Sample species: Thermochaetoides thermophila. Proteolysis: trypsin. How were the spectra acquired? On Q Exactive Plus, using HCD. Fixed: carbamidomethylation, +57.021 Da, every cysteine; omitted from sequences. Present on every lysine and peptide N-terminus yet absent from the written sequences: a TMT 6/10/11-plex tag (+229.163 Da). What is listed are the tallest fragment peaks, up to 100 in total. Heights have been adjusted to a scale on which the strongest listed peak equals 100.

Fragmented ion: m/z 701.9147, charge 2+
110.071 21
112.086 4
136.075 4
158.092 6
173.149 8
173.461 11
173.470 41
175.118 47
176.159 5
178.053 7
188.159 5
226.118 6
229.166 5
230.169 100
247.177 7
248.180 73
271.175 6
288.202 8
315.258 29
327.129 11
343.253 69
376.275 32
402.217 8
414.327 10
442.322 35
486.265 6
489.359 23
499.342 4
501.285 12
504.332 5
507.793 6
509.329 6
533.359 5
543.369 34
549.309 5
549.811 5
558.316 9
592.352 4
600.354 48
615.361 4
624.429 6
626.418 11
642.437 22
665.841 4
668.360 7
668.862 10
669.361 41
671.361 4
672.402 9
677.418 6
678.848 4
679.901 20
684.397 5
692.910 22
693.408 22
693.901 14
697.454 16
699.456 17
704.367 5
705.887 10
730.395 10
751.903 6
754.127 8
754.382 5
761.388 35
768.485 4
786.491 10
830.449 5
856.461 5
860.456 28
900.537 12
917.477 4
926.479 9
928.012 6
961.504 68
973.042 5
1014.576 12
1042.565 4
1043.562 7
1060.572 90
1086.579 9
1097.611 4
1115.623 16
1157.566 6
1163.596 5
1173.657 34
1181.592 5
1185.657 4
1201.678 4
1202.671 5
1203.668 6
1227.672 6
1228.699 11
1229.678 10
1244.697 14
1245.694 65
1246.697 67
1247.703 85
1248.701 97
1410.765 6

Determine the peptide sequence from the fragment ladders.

With m/z 701.9147 and charge 2+, the precursor has a neutral mass of 1401.815 Da.

y series, read from the C-terminus, starting from water plus a proton (19.018):
y1 175.118: +156.100 = R
y2 288.202: +113.084 = L/I
y ion 704.367: +416.165 = an unassigned stretch
y ion 761.388: +57.021 = G
y ion 860.456: +99.068 = V
y ion 961.504: +101.048 = T
y ion 1060.572: +99.068 = V
From the last y ion up to MH+: 342.25 = L/I with the terminal +229.16

b ladder, read from the N-terminal end, beginning with a proton (1.007):
b1 343.253: +342.246 = L/I with the terminal +229.16
b2 442.322: +99.069 = V
b3 543.369: +101.047 = T
b4 642.437: +99.068 = V
b5 699.456: +57.019 = G
b6 786.491: +87.035 = S
b7 900.537: +114.046 = N
b8 1014.576: +114.039 = N
b9 1115.623: +101.047 = T
b10 1228.699: +113.076 = L/I
Delta mass, final b ion to full peptide (MH+ minus water): 156.11 = R

LVTVGSNNTIR matches; calculated mass 1401.814 Da. The steps do not tell L from I, so the letters chosen there are not shown by the ladders.

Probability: 0.99
Explained peaks: {"y1 +R": 175.118, "y2 +I": 288.202, "y6": 704.367, "y7 +G": 761.388, "y8 +V": 860.456, "y9 +T": 961.504, "y10 +V": 1060.572, "b1 +L": 343.253, "b2 +V": 442.322, "b3 +T": 543.369, "b4 +V": 642.437, "b5 +G": 699.456, "b6 +S": 786.491, "b7 +N": 900.537, "b8 +N": 1014.576, "b9 +T": 1115.623, "b10 +I": 1228.699, "y1-NH3": 158.092, "y2-NH3": 271.175, "y4-NH3": 486.265, "y10-H2O": 1042.565, "b4-H2O": 624.429, "b6-H2O": 768.485, "b9-H2O": 1097.611, "a1": 315.258, "a2": 414.327, "parent-H2O^2+": 692.910, "imm(R-NH3)": 112.086, "intact tag": 230.169, "parent-H2O^2+ isotope": 693.408}